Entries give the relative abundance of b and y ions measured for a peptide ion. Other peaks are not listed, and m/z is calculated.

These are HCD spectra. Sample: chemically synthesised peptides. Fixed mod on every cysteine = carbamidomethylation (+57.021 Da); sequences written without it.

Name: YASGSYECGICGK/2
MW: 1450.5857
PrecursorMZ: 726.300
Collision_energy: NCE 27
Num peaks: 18
147.113 4 y1
204.134 25 y2
235.108 61 b2
322.140 15 b3
364.165 47 y3
466.193 5 b5
477.249 5 y4
534.270 23 y5
537.223 6 y9^2
609.250 39 y11^2
644.768 6 y12^2
694.301 39 y6
823.344 56 y7
986.407 49 y8
1073.439 24 y9
1130.460 43 y10
1217.493 100 y11
1288.530 13 y12

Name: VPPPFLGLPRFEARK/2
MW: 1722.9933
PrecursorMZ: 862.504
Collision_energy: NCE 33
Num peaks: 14
147.113 8 y1
197.128 31 b2
294.181 4 b3
374.251 25 y3
650.362 4 y5
715.917 5 y12^2
764.443 45 y13^2
789.451 6 b14^2
812.970 100 y14^2
903.516 3 y7
1073.621 5 y9
1350.757 17 b12
1430.827 10 y12
1527.879 29 y13

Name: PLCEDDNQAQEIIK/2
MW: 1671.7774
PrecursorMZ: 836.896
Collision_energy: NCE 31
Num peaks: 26
147.113 68 y1
211.144 81 b2
260.197 71 y2
371.175 70 b3
373.281 30 y3
500.217 31 b4
502.324 35 y4
615.244 32 b5
630.382 27 y5
701.419 57 y6
730.271 28 b6
731.828 38 y12^2
788.370 10 y13^2
829.478 21 y7
844.314 15 b7
943.521 38 y8
972.373 23 b8
1043.410 16 b9
1058.548 40 y9
1171.468 8 b10
1173.575 62 y10
1300.511 27 b11
1302.617 67 y11
1413.595 10 b12
1462.648 100 y12
1575.732 13 y13

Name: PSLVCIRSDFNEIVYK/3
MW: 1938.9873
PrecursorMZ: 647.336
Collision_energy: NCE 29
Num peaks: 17
147.113 40 y1
185.092 44 b2
298.176 23 b3
310.176 34 y2
397.245 9 b4
409.245 9 y3
514.258 10 y8^2
635.825 8 y10^2
670.359 23 b6
692.367 17 y11^2
709.840 35 b12^2
766.382 36 b13^2
772.382 50 y12^2
821.917 56 y13^2
878.459 66 y14^2
913.492 19 b8
921.975 100 y15^2

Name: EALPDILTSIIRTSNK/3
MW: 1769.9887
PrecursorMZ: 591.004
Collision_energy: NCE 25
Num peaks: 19
147.113 1 y1
201.087 11 b2
261.156 1 y2
314.171 4 b3
459.772 1 y8^2
510.296 4 y9^2
566.838 11 y10^2
605.337 1 y5
623.380 6 y11^2
639.335 1 b6
680.893 9 y12^2
718.421 1 y6
729.420 100 y13^2
785.962 9 y14^2
821.480 1 y15^2
831.505 1 y7
918.537 1 y8
1019.584 1 y9
1132.668 1 y10

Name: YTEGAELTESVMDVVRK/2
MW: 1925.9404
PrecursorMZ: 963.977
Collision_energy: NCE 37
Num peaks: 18
147.113 6 y1
265.118 18 b2
303.214 10 y2
402.282 9 y3
451.182 8 b4
501.351 56 y4
522.219 5 b5
616.378 14 y5
747.418 21 y6
846.487 15 y7
933.519 61 y8
1062.561 44 y9
1163.609 100 y10
1276.693 53 y11
1405.736 57 y12
1476.773 13 y13
1533.794 24 y14
1662.837 13 y15

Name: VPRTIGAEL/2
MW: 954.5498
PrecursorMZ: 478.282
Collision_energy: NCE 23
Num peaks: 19
132.102 58 y1
197.128 6 b2
261.145 16 y2
312.695 1 b6^2
332.182 3 y3
348.214 9 b7^2
353.230 3 b3
389.203 4 y4
412.735 90 b8^2
428.748 35 y8^2
454.277 2 b4
502.287 1 y5
567.361 17 b5
603.335 1 y6
624.383 11 b6
695.420 72 b7
759.436 7 y7
824.462 100 b8
856.489 19 y8

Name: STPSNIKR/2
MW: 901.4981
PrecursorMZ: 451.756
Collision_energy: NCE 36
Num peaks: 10
175.119 67 y1
189.087 17 b2
265.674 1 y4^2
303.214 8 y2
309.190 9 y5^2
357.716 51 y6^2
416.298 6 y3
530.341 23 y4
617.373 80 y5
714.426 100 y6

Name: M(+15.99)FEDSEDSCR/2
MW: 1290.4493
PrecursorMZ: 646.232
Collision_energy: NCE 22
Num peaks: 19
175.119 7 y1
295.111 73 b2
335.150 8 y2
422.182 23 y3
424.154 55 b3
499.180 2 y8^2
537.209 32 y4
539.181 26 b4
572.714 2 y9^2
626.213 9 b5
666.251 24 y5
753.283 50 y6
755.255 6 b6
868.310 92 y7
870.282 9 b7
957.314 2 b8
997.353 100 y8
1117.345 2 b9
1144.421 14 y9

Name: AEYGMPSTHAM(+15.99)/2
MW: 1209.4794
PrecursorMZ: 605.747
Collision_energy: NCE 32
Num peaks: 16
166.053 13 y1
201.087 30 b2
237.090 3 y2
330.145 9 y6^2
364.150 3 b3
374.149 12 y3
395.665 3 y7^2
421.172 10 b4
475.197 7 y4
505.707 1 y9^2
552.212 1 b5
562.229 5 y5
659.282 100 y6
790.322 9 y7
847.344 24 y8
1010.407 16 y9

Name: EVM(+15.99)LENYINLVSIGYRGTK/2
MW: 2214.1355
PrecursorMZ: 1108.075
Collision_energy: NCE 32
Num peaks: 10
376.154 27 b3
681.368 41 y6
881.484 100 y8
980.552 56 y9
1043.554 25 y18^2
1207.679 80 y11
1320.763 63 y12
1483.827 41 y13
1597.870 45 y14
1726.912 38 y15

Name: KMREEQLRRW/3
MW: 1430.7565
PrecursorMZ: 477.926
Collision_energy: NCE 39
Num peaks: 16
205.097 55 y1
315.695 12 y4^2
337.668 9 b5^2
361.198 50 y2
379.725 88 y5^2
444.246 87 y6^2
458.239 34 b7^2
508.767 55 y7^2
517.299 31 y3
536.290 35 b8^2
545.286 100 b4
586.818 12 y8^2
614.341 28 b9^2
674.329 53 b5
802.388 12 b6
915.472 11 b7